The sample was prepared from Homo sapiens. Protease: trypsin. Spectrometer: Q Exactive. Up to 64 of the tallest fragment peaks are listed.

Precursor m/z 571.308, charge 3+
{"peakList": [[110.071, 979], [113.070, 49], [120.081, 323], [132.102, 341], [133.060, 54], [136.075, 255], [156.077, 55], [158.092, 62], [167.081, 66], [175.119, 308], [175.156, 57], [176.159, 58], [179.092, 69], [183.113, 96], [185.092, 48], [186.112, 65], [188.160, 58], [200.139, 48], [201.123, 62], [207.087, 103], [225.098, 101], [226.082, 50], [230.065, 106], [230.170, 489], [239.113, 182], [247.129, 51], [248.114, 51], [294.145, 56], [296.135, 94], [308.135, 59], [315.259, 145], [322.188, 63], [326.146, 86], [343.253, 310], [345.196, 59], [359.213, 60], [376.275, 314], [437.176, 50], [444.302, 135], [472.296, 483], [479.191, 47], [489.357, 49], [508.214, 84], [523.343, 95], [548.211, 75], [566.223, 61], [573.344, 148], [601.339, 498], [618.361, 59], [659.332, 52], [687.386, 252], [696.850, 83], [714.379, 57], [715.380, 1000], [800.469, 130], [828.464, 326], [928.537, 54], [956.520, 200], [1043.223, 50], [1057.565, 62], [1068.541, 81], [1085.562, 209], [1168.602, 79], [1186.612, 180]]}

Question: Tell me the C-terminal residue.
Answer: L/I = leucine or isoleucine.

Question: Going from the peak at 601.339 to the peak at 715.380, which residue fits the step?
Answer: The separation is 114.041, consistent with asparagine (N) at residue mass 114.043.

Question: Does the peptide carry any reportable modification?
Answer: Yes. The peptide carries the following: a TMT 6/10/11-plex tag on the N-terminus.

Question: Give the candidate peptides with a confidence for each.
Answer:
#1 [TMT6plex]-LEENLQETHSAVL [0.99]

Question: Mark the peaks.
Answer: 715.38 b4, 110.07 immonium H, 601.34 b3, 230.17 intact tag, 472.30 b2, 132.10 y1, 828.46 b5, 343.25 b1, 687.39 a4, 1085.56 b7, 956.52 b6, 239.11 int TH, 1186.61 b8, 573.34 a3, 315.26 a1, 444.30 a2, 800.47 a5, 207.09 int HS-H2O, 225.10 int HS, 296.14 int HSA, 326.15 int THS, 696.85 b10-H2O^2+, 1068.54 b7-NH3, 1168.60 b8-H2O, 1057.57 a7, 308.14 int THS-H2O

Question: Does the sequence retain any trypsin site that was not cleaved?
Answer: None present.

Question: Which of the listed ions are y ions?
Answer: y1.

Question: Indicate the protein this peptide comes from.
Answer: Solute carrier family 35 member F2 (SLC35F2, Q8IXU6), residues 362 to 374.

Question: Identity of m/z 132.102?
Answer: Assignment for m/z 132.102: y1, i.e. the last residue (L), charge 1+.